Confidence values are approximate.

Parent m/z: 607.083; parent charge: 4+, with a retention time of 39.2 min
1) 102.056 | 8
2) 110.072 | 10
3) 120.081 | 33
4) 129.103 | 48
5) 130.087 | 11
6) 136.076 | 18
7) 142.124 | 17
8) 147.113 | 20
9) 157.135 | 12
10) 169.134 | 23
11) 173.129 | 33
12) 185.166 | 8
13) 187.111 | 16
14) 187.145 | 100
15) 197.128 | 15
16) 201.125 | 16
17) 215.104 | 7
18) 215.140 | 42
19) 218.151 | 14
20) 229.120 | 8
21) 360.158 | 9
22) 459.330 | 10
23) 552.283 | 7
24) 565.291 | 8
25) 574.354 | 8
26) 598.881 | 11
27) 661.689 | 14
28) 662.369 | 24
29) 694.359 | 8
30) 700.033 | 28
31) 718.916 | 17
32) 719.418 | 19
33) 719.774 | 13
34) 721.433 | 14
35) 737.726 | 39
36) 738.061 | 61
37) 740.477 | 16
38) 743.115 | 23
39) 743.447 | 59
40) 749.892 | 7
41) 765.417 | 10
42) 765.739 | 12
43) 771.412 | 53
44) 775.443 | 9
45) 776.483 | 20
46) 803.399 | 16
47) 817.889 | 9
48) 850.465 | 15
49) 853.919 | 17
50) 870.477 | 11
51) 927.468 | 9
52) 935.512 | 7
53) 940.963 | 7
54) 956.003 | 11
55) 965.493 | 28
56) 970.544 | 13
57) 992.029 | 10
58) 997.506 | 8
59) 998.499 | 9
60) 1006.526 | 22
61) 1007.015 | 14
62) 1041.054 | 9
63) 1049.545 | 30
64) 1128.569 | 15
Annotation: 147.113 = y1 +K; 218.151 = y2 +A; 459.330 = y4 +KI; 574.354 = y5 +D; 721.433 = y6 +F; 850.465 = y7 +E; 965.493 = y8 +D; 1128.569 = y9 +Y; 749.892 = y12++ +KEL; 870.477 = y14++ +KL; 992.029 = y16++ +NE; 661.689 = y16+++; 1049.545 = y17++ +D; 700.033 = y17+++; 737.726 = y18+++ +I; 771.412 = y19+++ +T; 215.140 = b2 +IT; 129.103 = y1-H2O; 130.087 = y1-NH3; 201.125 = y2-NH3; 197.128 = b2-H2O; 187.145 = a2; 229.120 = ID internal; 102.056 = immonium E; 120.081 = immonium F; 136.076 = immonium Y; 738.061 = y18+++ M+1
Potential peptides:
- ITIDNEKLKELYDEFDKIAK, firm, 99%
Mods: none; Elemental formula: C110H177N25O36; Monoisotopic mass: 2424.2788 Da; Matched intensity: 55%; Protein match: Amino acid-binding ACT (MMP1701, Q6LWK8); Protein's organism: Methanococcus maripaludis; Neutral mass: 2424.303 Da; Order not shown by the fragments: N5-E6, K7-L8, K9-L11, K17-I18

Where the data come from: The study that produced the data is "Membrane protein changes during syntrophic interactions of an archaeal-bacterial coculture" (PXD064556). Species listed for the study: Nitratidesulfovibrio vulgaris str. Hildenborough and Methanococcus maripaludis S2. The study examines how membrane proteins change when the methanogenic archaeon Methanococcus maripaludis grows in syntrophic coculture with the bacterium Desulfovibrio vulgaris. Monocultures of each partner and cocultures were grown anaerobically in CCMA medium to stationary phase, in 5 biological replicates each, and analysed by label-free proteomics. The sample: material: whole cells; medium: CCMA medium, anaerobic, 37 °C; time: stationary phase. The proteins were cleaved with trypsin. Tandem mass spectra were obtained on Orbitrap Exploris 480 by means of HCD fragmentation.